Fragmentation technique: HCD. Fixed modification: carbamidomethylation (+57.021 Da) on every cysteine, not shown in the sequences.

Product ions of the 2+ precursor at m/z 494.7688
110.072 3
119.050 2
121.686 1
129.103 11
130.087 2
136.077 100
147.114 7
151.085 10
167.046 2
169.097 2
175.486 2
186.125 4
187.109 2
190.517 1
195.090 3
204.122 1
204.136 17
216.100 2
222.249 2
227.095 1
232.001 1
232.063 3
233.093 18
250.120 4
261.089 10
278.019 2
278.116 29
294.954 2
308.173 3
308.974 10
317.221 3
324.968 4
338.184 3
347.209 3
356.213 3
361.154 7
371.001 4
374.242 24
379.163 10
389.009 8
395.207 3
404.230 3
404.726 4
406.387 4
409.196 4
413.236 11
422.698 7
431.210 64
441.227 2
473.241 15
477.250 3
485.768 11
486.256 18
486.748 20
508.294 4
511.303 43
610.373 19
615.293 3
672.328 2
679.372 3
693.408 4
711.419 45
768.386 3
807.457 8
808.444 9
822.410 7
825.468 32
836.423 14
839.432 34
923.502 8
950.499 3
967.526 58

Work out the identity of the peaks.
y1+ +K: 147.114
y2+ +G: 204.136
y3+ +L: 317.221
y4+ +G: 374.242
y5+ +H: 511.303
y6+ +V: 610.373
y7+ +T: 711.419
y7++: 356.213
y8+ +N: 825.468
y8++: 413.236
b2+ +YN: 278.116
b3+ +T: 379.163
b5+ +VH: 615.293
y1-H2O+: 129.103
y1-NH3+: 130.087
y2-H2O+: 186.125
y2-NH3+: 187.109
y7-H2O+: 693.408
y7-H2O++: 347.209
y8-H2O+: 807.457
y8-NH3+: 808.444
y8-H2O++: 404.230
y8-NH3++: 404.726
b2-NH3+: 261.089
b3-H2O+: 361.154
a2+: 250.120
parent-NH3++: 486.256
internal HG: 195.090
internal NT: 216.100
internal HGL: 308.173
internal TVH: 338.184
internal TVHG: 395.207
imm(H): 110.072
imm(Y): 136.077

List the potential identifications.
  YNTVHGLGK, 99%

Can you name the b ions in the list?
b2, b3 and b5.